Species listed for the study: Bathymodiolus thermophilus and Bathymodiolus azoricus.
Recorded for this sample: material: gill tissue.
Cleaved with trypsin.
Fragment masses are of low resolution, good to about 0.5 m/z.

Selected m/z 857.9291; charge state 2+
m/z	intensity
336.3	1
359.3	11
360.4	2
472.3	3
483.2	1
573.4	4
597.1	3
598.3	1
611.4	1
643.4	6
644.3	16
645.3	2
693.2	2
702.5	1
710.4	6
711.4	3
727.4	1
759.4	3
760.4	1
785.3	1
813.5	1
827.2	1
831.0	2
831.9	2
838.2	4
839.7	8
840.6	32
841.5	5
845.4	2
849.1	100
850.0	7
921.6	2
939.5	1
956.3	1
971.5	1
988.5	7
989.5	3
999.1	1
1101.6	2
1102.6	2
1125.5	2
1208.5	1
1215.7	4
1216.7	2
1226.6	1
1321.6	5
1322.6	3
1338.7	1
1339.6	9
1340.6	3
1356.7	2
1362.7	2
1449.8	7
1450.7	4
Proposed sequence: QHSFNIQTGETLPSR
Conf.: high, 99%
Modifications: none
Monoisotopic mass: 1713.8434 Da
Precursor error: +0.1 ppm
Matched intensity: 60%
Cleavages seen: 8 of 14
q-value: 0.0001
Neutral mass: 1713.844 Da
Ions assigned:
849.1 → precursor-18^2
359.3 → y3
1339.6 → b12-17
1449.8 → y13
988.5 → y9
710.4 → b6-17
1450.7 → y13 iso1
573.4 → y5
1215.7 → y11
1340.6 → b12-17 iso1
989.5 → y9 iso1
759.4 → y7
711.4 → b6-17 iso1
472.3 → y4
360.4 → y3 iso1
1125.5 → b10-17
1356.7 → b12
1216.7 → y11 iso1
1101.6 → y10
760.4 → y7 iso1
1338.7 → b12-18
483.2 → b4-17
727.4 → b6